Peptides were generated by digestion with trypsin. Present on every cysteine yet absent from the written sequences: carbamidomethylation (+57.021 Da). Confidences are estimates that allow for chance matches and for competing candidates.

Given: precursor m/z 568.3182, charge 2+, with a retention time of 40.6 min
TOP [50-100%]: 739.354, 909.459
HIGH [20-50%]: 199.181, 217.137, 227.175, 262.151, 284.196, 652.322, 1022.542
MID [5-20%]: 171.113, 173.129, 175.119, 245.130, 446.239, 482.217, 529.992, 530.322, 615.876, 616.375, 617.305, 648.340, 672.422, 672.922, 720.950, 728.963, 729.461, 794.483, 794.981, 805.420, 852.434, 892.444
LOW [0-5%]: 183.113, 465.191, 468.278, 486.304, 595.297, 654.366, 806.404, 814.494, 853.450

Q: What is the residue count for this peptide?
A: A total of 10 residues.

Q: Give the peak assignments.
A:
ion	m/z
y1	175.119
y3	482.217
y4	595.297
y5	652.322
y6	739.354
y7	852.434
y8	909.459
y9	1022.542
b2	227.175
b3	284.196
y3-NH3	465.191
a2	199.181
internal-LG	171.113

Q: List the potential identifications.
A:
1. ILGLSGLCFR	almost certain, 99%

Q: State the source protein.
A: Zymogen granule protein 16 homolog B (ZG16B, A0A8U0SUI6, Mustela putorius), residues 135 to 144.

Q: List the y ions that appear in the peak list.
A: y1, y3, y4, y5, y6, y7, y8 and y9.